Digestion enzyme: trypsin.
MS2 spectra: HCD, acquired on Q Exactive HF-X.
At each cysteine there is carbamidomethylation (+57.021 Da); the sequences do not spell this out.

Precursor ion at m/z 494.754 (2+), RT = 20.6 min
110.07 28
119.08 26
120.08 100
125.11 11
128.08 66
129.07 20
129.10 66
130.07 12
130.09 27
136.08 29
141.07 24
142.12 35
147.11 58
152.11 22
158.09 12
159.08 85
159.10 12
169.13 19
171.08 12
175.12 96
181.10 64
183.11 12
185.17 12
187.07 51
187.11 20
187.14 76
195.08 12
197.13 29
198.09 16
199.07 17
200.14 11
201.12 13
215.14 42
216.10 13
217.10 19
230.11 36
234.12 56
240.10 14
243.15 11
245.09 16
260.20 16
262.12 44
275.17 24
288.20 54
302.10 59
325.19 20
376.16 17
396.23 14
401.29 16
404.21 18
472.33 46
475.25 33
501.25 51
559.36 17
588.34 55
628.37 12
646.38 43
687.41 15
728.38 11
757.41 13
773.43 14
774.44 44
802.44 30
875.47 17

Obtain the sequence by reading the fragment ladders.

A precursor at m/z 494.754 with charge 2+ means a neutral mass of 987.493 Da.

y series, reading in from the C-terminus, initial value water plus a proton (19.018):
y1 147.11: +128.09 = K
y ion 275.17: +128.06 = possibly Q, or A + G (order not shown)
y ion 404.21: +129.04 = E
y ion 475.25: +71.04 = A
y ion 588.34: +113.09 = L/I
y ion 687.41: +99.07 = V
y ion 802.44: +115.03 = D
Whole peptide (MH+) minus the last y ion: 186.06 = possibly W, or A + D, or E + G (order not shown)

b series, N-terminal residue first, counted from a proton (1.007):
b ion 187.07: +186.06 = possibly W, or A + D, or E + G (order not shown)
b ion 302.10: +115.03 = D

Combined: {186.06}DVLAE{128.06}K. These steps give only the mass of each gap. I and L are not distinguished.

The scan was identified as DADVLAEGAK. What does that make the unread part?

The gap of 186.06 is DA, calculated 186.064.
The gap of 128.06 is GA, calculated 128.059.
Calculated mass 987.487 Da; observed 987.493 Da.

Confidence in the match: confident
Assigned peaks: y1-H2O (129.10), y1-NH3 (130.09), y1 (147.11), a2 (159.08), b2 (187.07), y2-H2O (200.14), y2-NH3 (201.12), y3 (275.17), b3 (302.10), y4 (404.21), y5 (475.25), y6 (588.34), y7 (687.41), y8 (802.44)